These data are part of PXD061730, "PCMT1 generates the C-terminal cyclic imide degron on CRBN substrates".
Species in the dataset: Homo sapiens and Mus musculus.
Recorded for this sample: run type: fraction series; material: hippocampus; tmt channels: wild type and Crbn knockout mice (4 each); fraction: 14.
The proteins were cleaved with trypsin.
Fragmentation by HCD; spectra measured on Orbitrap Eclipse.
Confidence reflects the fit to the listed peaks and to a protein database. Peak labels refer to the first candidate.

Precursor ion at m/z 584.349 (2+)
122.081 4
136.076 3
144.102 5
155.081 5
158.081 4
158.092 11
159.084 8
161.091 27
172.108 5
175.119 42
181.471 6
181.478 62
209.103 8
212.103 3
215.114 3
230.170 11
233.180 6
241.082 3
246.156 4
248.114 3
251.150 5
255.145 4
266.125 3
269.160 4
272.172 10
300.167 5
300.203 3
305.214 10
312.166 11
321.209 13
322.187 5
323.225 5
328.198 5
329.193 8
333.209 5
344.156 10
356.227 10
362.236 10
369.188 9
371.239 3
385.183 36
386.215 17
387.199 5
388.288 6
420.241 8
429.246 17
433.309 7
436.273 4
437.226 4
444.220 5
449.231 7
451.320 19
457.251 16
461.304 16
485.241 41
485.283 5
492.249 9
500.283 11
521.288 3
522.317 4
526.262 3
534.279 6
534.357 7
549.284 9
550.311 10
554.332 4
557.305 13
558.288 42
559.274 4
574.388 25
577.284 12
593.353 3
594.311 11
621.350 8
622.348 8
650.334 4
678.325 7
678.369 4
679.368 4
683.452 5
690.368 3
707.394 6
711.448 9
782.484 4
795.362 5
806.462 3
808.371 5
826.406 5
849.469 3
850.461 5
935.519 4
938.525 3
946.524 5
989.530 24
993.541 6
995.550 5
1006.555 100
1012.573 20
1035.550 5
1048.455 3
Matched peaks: y1 (175.119), y3 (329.193), y4 (386.215), y5 (457.251), y6 (594.311), y7 (707.394), y8 (806.462), b1 (362.236), b2 (461.304), b3 (574.388), b4 (711.448), b4^2 (356.227), b5 (782.484), y1-NH3 (158.092), y2-NH3 (215.114), y3-NH3 (312.166), y4-NH3 (369.188), y6-NH3 (577.284), y7-NH3 (690.368), a2 (433.309), a4 (683.452), int GPG (212.103), int HAG (266.125), int LHA (322.187), tag ion (305.214)
Top candidate: [TMTpro]-GVLHAGPGR - very strong, 99%
Mods: a TMTpro tag on the N-terminus
Formula: C45[13C]7H87N15[15N]2O13
Measured neutral mass: 1166.683 Da